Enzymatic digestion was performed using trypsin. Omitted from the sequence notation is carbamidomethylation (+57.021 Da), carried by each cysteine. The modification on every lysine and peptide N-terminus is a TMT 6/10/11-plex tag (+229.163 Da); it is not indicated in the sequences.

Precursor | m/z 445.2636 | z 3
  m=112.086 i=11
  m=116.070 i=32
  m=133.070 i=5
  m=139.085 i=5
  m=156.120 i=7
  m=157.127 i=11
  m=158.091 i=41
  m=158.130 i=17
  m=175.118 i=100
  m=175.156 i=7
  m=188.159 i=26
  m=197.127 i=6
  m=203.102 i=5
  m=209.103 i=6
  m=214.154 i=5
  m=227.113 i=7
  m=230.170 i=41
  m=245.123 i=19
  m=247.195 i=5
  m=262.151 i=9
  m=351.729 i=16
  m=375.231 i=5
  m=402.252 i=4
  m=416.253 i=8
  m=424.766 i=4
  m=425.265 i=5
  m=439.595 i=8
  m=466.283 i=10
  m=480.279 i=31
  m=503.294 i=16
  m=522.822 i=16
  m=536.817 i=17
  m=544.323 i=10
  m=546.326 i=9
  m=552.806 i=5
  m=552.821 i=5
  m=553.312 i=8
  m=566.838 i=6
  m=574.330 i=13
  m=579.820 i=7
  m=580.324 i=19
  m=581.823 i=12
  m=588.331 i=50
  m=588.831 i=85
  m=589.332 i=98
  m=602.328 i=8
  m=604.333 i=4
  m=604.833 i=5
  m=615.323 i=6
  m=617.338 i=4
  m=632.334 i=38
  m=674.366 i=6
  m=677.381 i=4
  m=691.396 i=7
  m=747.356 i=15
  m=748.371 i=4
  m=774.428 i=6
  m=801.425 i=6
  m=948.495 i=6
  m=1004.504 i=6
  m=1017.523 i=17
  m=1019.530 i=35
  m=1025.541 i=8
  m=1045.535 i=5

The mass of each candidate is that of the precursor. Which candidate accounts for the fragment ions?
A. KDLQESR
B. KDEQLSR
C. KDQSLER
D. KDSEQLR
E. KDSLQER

Chosen: B (KDEQLSR). Number of matched b and y ions: 6 for A, 10 for B, 4 for C, 4 for D and 4 for E.

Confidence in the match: almost certain, 99%
Fragment ions:
mz,ion
112.09,imm R-NH3
158.09,y1-NH3
175.12,y1
230.17,tag ion
245.12,y2-NH3
262.15,y2
351.73,b2²⁺
375.23,y3
416.25,b3²⁺
439.60,p-NH3³⁺
480.28,b4²⁺
503.29,y4
536.82,b5²⁺
632.33,y5
747.36,y6